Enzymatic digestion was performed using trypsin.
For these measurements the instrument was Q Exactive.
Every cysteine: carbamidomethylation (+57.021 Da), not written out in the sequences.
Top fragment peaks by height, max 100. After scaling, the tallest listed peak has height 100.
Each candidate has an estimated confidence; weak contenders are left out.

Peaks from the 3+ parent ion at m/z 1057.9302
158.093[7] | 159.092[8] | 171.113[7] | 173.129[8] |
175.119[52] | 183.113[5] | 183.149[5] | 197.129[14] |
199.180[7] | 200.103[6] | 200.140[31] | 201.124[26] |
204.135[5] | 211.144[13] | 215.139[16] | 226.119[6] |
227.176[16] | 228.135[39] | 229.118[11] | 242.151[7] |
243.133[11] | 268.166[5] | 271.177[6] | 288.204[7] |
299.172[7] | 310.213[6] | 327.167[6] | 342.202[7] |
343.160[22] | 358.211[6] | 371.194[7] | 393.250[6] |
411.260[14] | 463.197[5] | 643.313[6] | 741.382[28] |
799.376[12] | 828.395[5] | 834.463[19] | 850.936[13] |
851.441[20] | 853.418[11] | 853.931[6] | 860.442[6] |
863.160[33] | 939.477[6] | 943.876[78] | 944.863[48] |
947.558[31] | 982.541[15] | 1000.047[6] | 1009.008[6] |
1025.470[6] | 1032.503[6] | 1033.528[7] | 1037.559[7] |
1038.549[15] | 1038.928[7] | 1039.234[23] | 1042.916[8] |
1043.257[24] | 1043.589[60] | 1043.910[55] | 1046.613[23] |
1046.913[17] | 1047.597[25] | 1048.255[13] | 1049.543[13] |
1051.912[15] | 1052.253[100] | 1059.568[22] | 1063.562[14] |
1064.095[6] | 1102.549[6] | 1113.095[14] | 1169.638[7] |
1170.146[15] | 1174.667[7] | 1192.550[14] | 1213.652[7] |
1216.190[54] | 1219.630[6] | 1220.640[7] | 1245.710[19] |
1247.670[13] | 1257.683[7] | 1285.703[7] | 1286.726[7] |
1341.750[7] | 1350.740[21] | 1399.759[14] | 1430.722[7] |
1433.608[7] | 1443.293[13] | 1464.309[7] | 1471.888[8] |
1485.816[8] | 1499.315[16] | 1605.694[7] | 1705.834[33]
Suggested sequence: NLDIERPTYTNLNRLIAQVISSLTASLR - confident
Calculated monoisotopic mass: 3170.7412 Da
Mass error: +8.7 ppm
Intensity explained: 42%
Bond coverage: 14 of 27
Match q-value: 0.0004
Observed mass: 3170.769 Da
Fragment annotation: y1-NH3 158.093, y1 175.119, a2 200.140, b2 228.135, y2-NH3 271.177, y2 288.204, internal-AQV 299.172, internal-LDI 342.202, b3 343.160, y3-NH3 358.211, b6^2+ 371.194, b6 741.382, y8 834.463, b14^2+ 850.936, b14^2+ iso1 851.441, b8 939.477, y9 947.558, y10 1046.613, precursor-H2O^3+ 1051.912, precursor-NH3^3+ 1052.253, b18^2+ 1063.562, b9 1102.549, b19^2+ 1113.095, b20^2+ 1169.638, b20^2+ iso1 1170.146, y11 1174.667, y22^2+ 1216.190, y12 1245.710, b22-H2O^2+ 1247.670, y23-NH3^2+ 1285.703, y13-NH3 1341.750, b12 1430.722, y26-NH3^2+ 1464.309, y14 1471.888, b27^2+ 1499.315